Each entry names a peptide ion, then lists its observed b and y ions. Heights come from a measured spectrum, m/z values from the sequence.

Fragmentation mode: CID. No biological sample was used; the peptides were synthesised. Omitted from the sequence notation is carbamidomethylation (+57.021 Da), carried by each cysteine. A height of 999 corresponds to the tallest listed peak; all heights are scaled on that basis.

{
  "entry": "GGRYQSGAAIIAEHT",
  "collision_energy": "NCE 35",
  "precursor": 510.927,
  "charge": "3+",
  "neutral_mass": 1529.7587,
  "data": {"193.587": [1, "y3++"], "229.106": [1, "y4++"], "257.124": [35, "y2+"], "271.151": [4, "b3+"], "281.640": [2, "b5++"], "285.648": [69, "y5++"], "325.156": [5, "b6++"], "342.190": [113, "y6++"], "353.667": [13, "b7++"], "377.708": [70, "y7++"], "386.167": [209, "y3+"], "389.186": [105, "b8++"], "413.227": [17, "y8++"], "424.704": [368, "b9++"], "434.215": [5, "b4+"], "441.738": [10, "y9++"], "457.204": [596, "y4+"], "481.246": [999, "b10++"], "485.254": [10, "y10++"], "537.788": [495, "b11++"], "549.283": [2, "y11++"], "562.273": [47, "b5+"], "570.288": [994, "y5+"], "573.307": [289, "b12++"], "637.828": [57, "b13++"], "649.305": [30, "b6+"], "683.372": [270, "y6+"], "706.327": [650, "b7+"], "706.357": [650, "b14++"], "708.865": [5, "y13++"], "737.376": [4, "y14++"], "754.409": [99, "y7+"], "777.364": [93, "b8+"], "825.446": [11, "y8+"], "848.401": [202, "b9+"], "882.468": [7, "y9+"], "961.485": [77, "b10+"], "969.500": [3, "y10+"], "1074.569": [1, "b11+"]}
}

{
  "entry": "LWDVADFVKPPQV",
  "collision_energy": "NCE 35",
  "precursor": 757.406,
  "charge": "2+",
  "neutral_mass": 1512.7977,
  "data": {"246.145": [7, "y2+"], "300.171": [50, "b2+"], "334.211": [3, "y6++"], "343.198": [61, "y3+"], "415.198": [116, "b3+"], "440.250": [915, "y4+"], "465.258": [1, "y8++"], "514.266": [69, "b4+"], "550.311": [37, "y10++"], "568.345": [983, "y5+"], "585.303": [107, "b5+"], "586.311": [46, "b10++"], "634.837": [30, "b11++"], "667.414": [286, "y6+"], "698.867": [113, "b12++"], "700.330": [124, "b6+"], "814.482": [153, "y7+"], "847.398": [218, "b7+"], "929.509": [275, "y8+"], "946.467": [999, "b8+"], "1000.546": [259, "y9+"], "1074.562": [438, "b9+"], "1099.615": [50, "y10+"], "1171.615": [15, "b10+"], "1214.642": [87, "y11+"], "1268.667": [66, "b11+"], "1396.726": [1, "b12+"], "1400.721": [1, "y12+"]}
}

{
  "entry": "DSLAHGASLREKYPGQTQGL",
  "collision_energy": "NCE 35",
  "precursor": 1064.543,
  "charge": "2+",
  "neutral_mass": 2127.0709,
  "data": {"316.150": [4, "b3+"], "317.182": [3, "y3+"], "387.187": [5, "b4+"], "418.230": [15, "y4+"], "504.765": [2, "b10++"], "524.246": [60, "b5+"], "546.288": [11, "y5+"], "569.286": [14, "b11++"], "581.268": [37, "b6+"], "603.310": [10, "y6+"], "633.333": [4, "b12++"], "652.305": [54, "b7+"], "695.378": [3, "y12++"], "700.362": [822, "y7+"], "714.865": [9, "b13++"], "738.894": [4, "y13++"], "739.337": [22, "b8+"], "763.392": [9, "b14++"], "774.412": [5, "y14++"], "791.902": [7, "b15++"], "802.923": [43, "y15++"], "852.421": [19, "b9+"], "855.932": [125, "b16++"], "863.426": [401, "y8+"], "871.453": [216, "y16++"], "906.455": [174, "b17++"], "906.971": [174, "y17++"], "963.513": [50, "y18++"], "970.485": [259, "b18++"], "991.521": [94, "y9+"], "998.995": [146, "b19++"], "1007.029": [896, "y19++"], "1008.522": [121, "b10+"], "1120.563": [46, "y10+"], "1137.565": [101, "b11+"], "1265.660": [516, "b12+"], "1276.664": [83, "y11+"], "1389.749": [47, "y12+"], "1428.723": [999, "b13+"], "1476.781": [103, "y13+"], "1525.776": [16, "b14+"], "1547.818": [53, "y14+"], "1582.797": [25, "b15+"], "1604.839": [198, "y15+"], "1710.856": [35, "b16+"], "1741.898": [36, "y16+"], "1811.903": [2, "b17+"], "1812.935": [6, "y17+"]}
}

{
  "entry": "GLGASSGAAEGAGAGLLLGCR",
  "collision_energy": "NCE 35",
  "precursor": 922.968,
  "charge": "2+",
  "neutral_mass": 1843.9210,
  "data": {"299.171": [66, "b4+"], "335.150": [11, "y2+"], "386.203": [96, "b5+"], "392.171": [399, "y3+"], "473.235": [79, "b6+"], "494.274": [158, "y10++"], "505.255": [534, "y4+"], "522.785": [73, "y11++"], "530.257": [64, "b7+"], "601.294": [156, "b8+"], "618.339": [556, "y5+"], "622.824": [26, "y13++"], "658.343": [110, "y14++"], "672.331": [270, "b9+"], "730.370": [215, "y16++"], "731.423": [238, "y6+"], "773.886": [199, "y17++"], "788.445": [626, "y7+"], "801.374": [485, "b10+"], "809.404": [527, "y18++"], "837.915": [239, "y19++"], "858.395": [640, "b11+"], "859.482": [714, "y8+"], "894.457": [389, "y20++"], "916.503": [676, "y9+"], "929.432": [64, "b12+"], "986.454": [141, "b13+"], "987.540": [180, "y10+"], "1044.562": [999, "y11+"], "1057.491": [197, "b14+"], "1114.512": [110, "b15+"], "1173.604": [723, "y12+"], "1227.596": [292, "b16+"], "1244.642": [545, "y13+"], "1315.679": [169, "y14+"], "1340.680": [256, "b17+"], "1372.700": [495, "y15+"], "1453.765": [434, "b18+"], "1459.732": [273, "y16+"], "1510.786": [62, "b19+"], "1546.764": [172, "y17+"], "1617.801": [64, "y18+"], "1670.817": [74, "b20+"]}
}

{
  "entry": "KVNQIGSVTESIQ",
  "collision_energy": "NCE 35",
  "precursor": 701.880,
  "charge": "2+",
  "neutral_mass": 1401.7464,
  "data": {"228.171": [9, "b2+"], "260.160": [69, "y2+"], "320.692": [1, "b6++"], "342.214": [29, "b3+"], "347.193": [80, "y3+"], "364.208": [1, "b7++"], "413.743": [70, "b8++"], "470.272": [82, "b4+"], "476.235": [64, "y4+"], "577.283": [382, "y5+"], "583.356": [518, "b5+"], "628.846": [305, "b12++"], "640.378": [101, "b6+"], "676.351": [82, "y6+"], "727.410": [137, "b7+"], "763.383": [63, "y7+"], "820.405": [426, "y8+"], "826.478": [653, "b8+"], "927.526": [179, "b9+"], "933.489": [147, "y9+"], "1056.568": [333, "b10+"], "1061.547": [52, "y10+"], "1143.600": [240, "b11+"], "1175.590": [53, "y11+"], "1256.684": [999, "b12+"], "1274.659": [1, "y12+"]}
}

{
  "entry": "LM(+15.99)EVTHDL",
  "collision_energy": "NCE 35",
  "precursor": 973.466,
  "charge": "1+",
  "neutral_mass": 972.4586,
  "data": {"384.188": [357, "y3+"], "390.169": [20, "b3+"], "485.235": [439, "y4+"], "489.238": [99, "b4+"], "584.304": [203, "y5+"], "590.285": [63, "b5+"], "713.346": [275, "y6+"], "727.344": [504, "b6+"], "842.371": [999, "b7+"], "860.382": [128, "y7+"]}
}

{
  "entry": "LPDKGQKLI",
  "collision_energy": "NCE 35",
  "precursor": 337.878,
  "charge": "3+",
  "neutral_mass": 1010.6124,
  "data": {"132.102": [7, "y1+"], "187.144": [1, "y3++"], "211.144": [8, "b2+"], "245.186": [7, "y2+"], "251.173": [2, "y4++"], "256.147": [1, "b5++"], "279.684": [2, "y5++"], "320.177": [19, "b6++"], "326.171": [3, "b3+"], "343.732": [5, "y6++"], "373.281": [2, "y3+"], "384.224": [28, "b7++"], "401.245": [87, "y7++"], "440.766": [29, "b8++"], "449.771": [999, "y8++"], "454.266": [4, "b4+"], "501.340": [1, "y4+"], "511.287": [1, "b5+"], "558.361": [2, "y5+"], "686.456": [3, "y6+"], "767.441": [1, "b7+"], "801.483": [1, "y7+"]}
}